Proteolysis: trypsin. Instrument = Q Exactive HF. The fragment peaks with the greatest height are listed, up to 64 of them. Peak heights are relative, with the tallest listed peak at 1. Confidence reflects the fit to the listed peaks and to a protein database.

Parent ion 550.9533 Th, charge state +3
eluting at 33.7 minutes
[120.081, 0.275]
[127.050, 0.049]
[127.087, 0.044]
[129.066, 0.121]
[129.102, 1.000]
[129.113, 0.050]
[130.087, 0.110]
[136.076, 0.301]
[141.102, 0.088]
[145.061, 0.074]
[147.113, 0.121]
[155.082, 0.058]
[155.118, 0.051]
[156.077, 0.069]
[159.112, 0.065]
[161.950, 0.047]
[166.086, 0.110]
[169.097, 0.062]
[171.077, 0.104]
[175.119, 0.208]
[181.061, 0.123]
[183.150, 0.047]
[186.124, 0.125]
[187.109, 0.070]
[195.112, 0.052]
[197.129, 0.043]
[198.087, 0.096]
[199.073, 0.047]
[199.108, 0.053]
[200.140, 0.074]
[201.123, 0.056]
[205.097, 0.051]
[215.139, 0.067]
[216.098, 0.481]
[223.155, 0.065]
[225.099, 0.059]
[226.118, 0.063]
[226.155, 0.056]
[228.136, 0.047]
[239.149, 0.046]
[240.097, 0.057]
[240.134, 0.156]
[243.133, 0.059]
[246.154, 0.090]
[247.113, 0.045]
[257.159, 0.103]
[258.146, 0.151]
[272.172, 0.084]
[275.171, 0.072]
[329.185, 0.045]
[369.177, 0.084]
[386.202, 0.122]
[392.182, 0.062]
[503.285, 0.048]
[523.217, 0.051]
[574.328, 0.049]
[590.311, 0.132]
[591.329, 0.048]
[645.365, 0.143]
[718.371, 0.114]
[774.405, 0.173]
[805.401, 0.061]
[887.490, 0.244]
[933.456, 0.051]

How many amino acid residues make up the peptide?
The peptide has 17 residues.

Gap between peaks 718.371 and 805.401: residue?
gap=87.030; residue=serine (S); residue mass=87.032

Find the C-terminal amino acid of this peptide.
The residue is lysine (K).

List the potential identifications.
TNIGKGFGASGASVEQK
Estimated confidence: confident, 99%
Other candidates: -

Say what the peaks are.
120.081 F immonium, 129.102 y1-18, 130.087 y1-17, 147.113 y1, 198.087 b2-18, 199.073 b2-17, 216.098 b2, 257.159 y2-18, 258.146 y2-17, 275.171 y2, 329.185 b3, 369.177 b4-17, 386.202 b4, 503.285 y4, 590.311 y5, 718.371 y7, 805.401 y8, 933.456 y10

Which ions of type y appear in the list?
y1, y2, y4, y5, y7, y8 and y10.